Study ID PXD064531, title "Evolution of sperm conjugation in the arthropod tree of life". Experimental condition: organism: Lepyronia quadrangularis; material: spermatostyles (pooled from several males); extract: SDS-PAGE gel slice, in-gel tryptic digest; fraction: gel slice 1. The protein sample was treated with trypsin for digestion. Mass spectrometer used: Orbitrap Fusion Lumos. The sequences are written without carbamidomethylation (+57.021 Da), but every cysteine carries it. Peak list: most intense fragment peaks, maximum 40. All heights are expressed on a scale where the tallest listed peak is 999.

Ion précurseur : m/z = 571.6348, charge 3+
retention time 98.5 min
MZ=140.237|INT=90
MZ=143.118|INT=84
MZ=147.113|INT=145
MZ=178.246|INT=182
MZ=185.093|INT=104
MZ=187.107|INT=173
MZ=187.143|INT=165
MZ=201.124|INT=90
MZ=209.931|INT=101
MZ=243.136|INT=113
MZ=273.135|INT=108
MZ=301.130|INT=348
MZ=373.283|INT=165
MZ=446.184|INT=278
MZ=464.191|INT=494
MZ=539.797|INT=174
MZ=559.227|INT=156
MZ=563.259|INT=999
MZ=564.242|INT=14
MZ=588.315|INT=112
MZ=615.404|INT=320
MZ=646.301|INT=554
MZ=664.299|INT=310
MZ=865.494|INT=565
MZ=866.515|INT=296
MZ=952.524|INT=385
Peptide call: HYYVTPSSYLELLK - very high
Modifications: none
Precursor mass error: +0.3 ppm
Backbone bonds with an ion: 9 of 13
From protein: Dynein heavy chain AAA module D4 domain-containing protein (g.50058, A0A1B6FDG7)
Position in protein: 83-96
Precursor neutral mass: 1711.883 Da
Stretches of unproven order: H1-Y2, S8-Y9, L10-E11
Fragment annotation: 147.113 y1 | 185.093 int(PS) | 187.143 y3++ | 201.124 int(VT) | 273.135 a2 | 301.130 b2 | 373.283 y3 | 446.184 b3-H2O | 464.191 b3 | 563.259 b4 | 615.404 y5 | 646.301 b5-H2O | 664.299 b5 | 865.494 y7 | 952.524 y8